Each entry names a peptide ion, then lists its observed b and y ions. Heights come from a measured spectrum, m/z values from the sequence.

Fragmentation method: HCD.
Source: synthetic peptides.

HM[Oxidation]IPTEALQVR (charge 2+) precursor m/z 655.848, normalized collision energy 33
[175.119 8.08] y1
[274.187 1.37] y2
[285.102 41.31] b2
[398.186 12.45] b3
[398.687 0.24] b7^2+
[402.246 1.12] y3
[455.229 0.33] b8^2+
[457.259 4.89] y8^2+
[513.801 0.27] y9^2+
[515.330 1.49] y4
[586.367 7.40] y5
[596.286 0.26] b5
[715.410 2.55] y6
[725.329 1.55] b6
[796.366 1.28] b7
[816.457 4.46] y7
[909.450 0.64] b8
[913.510 100.00] y8
[1026.594 35.21] y9
[1037.508 0.61] b9
[1173.630 6.16] y10

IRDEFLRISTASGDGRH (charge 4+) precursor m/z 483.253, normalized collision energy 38
[156.077 100.00] y1
[156.593 1.30] y2^2+
[185.103 46.48] y3^2+
[242.617 17.77] y4^2+
[257.635 1.92] b4^2+
[270.192 11.32] b2
[271.128 22.96] y5^2+
[310.843 5.65] b7^3+
[312.178 4.15] y2
[314.644 25.15] y6^2+
[331.169 1.88] b5^2+
[334.165 4.19] y10^3+
[369.199 99.80] y3
[377.549 1.73] b9^3+
[385.219 18.62] b3
[387.711 2.23] b6^2+
[465.761 68.85] b7^2+
[484.226 46.29] y4
[514.262 25.81] b4
[522.303 14.92] b8^2+
[541.248 81.79] y5
[565.819 52.54] b9^2+
[616.343 89.50] b10^2+
[628.280 68.12] y6
[651.862 34.20] b11^2+
[661.330 22.17] b5
[695.378 3.78] b12^2+
[699.317 8.23] y7
[723.889 4.58] b13^2+
[774.414 9.48] b6
[781.402 10.05] b14^2+

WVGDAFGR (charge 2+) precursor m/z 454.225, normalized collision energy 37
[175.119 22.17] y1
[232.140 10.69] y2
[286.155 3.12] b2
[379.209 13.34] y3
[450.246 100.00] y4
[529.241 0.19] b5
[565.273 12.34] y5
[622.294 79.30] y6
[721.363 30.91] y7